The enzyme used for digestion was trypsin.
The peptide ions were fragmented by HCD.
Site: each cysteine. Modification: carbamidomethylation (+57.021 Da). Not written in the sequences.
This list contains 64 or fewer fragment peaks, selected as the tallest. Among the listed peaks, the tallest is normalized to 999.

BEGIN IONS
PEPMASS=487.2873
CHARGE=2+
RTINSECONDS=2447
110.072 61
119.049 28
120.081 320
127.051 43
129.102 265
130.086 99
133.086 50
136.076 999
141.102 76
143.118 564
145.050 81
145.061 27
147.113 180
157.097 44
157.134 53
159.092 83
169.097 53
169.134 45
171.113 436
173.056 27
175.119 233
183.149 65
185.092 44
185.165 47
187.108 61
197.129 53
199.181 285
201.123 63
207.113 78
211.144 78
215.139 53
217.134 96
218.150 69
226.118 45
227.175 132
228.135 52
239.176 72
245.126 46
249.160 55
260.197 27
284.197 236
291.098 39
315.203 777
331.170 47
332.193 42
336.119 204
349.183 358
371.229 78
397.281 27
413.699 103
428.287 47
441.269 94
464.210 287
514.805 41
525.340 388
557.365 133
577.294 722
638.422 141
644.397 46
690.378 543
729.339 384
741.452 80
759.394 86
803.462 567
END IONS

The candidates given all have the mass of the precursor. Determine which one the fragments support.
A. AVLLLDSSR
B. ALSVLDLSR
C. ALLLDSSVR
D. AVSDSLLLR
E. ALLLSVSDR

Candidate A, AVLLLDSSR. How many b and y ions match? 9 for A, 2 for B, 1 for C, 3 for D and 1 for E.

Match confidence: 99%
Fragment ions: {"y1": 175.119, "y3": 349.183, "y4": 464.210, "y5": 577.294, "y6": 690.378, "y7": 803.462, "b2": 171.113, "b3": 284.197, "b4": 397.281, "y2-NH3": 245.126, "y3-H2O": 331.170, "a2": 143.118}